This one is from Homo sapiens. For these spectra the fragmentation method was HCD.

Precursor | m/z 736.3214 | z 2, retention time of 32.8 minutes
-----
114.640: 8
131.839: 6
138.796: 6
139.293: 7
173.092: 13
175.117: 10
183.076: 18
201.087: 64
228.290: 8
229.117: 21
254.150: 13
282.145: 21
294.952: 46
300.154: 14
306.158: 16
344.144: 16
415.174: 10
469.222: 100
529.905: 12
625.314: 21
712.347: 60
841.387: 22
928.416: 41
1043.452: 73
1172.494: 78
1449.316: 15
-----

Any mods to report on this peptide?
No, none to report.

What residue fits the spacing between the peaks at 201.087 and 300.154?
The peaks are 99.067 apart, matching valine (V) with residue mass 99.068.

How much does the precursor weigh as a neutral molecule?
Mass (neutral) 1470.628 Da, computed as (m/z − 1.00728) × 2.

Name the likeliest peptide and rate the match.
{"EAVEDSESGVYMR": "near certain, 99%"}

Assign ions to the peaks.
173.09: a2; 175.12: y1; 183.08: b2-H2O; 201.09: b2; 229.12: internal VE; 282.15: b3-H2O; 300.15: b3; 306.16: y2; 344.14: internal VED; 469.22: y3; 625.31: y5; 712.35: y6; 841.39: y7; 928.42: y8; 1043.45: y9; 1172.49: y10

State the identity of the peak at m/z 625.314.
You are looking at y5 at m/z 625.314, which corresponds to the last 5 residues (GVYMR), charge 1+.

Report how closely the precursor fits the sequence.
Error -1.0 ppm vs. calculated m/z 736.3221.

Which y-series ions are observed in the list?
y1, y2, y3, y5, y6, y7, y8, y9 and y10.